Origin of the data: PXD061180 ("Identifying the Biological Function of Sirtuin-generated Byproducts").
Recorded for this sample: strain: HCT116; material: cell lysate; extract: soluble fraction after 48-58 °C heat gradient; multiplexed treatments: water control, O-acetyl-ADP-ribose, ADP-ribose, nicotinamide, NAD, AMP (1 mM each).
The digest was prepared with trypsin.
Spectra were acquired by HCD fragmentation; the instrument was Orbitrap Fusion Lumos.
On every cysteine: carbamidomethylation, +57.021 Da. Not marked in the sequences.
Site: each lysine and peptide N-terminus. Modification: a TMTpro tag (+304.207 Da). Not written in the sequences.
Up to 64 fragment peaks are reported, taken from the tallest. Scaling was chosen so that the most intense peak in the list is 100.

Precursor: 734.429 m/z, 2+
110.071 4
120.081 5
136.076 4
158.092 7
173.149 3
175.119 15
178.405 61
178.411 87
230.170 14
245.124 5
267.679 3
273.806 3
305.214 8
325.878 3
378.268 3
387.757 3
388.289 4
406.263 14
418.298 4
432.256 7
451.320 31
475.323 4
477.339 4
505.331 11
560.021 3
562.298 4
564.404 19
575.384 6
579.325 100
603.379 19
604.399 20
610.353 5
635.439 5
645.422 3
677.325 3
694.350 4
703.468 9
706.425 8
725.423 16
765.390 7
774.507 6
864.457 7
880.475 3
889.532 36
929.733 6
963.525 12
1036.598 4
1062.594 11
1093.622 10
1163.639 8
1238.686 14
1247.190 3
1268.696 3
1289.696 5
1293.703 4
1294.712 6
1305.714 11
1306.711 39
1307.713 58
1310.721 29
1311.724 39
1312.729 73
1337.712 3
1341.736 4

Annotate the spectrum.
[(175.12, "y1 +R"), (432.26, "y4 +GLS"), (579.33, "y5 +F"), (694.35, "y6 +D"), (765.39, "y7 +A"), (864.46, "y8 +V"), (963.53, "y9 +V"), (1062.59, "y10 +V"), (406.26, "b1 +T"), (505.33, "b2 +V"), (604.40, "b3 +V"), (703.47, "b4 +V"), (774.51, "b5 +A"), (889.53, "b6 +D"), (1036.60, "b7 +F"), (1093.62, "b8 +G"), (158.09, "y1-17"), (245.12, "y2-17"), (562.30, "y5-17"), (677.33, "y6-17"), (378.27, "a1"), (477.34, "a2"), (725.42, "precursor-18(2+)"), (120.08, "imm(F)"), (305.21, "cleaved tag")]

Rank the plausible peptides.
TVVVADFGLSR [almost certain, 99%]

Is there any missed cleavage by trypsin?
No site was missed.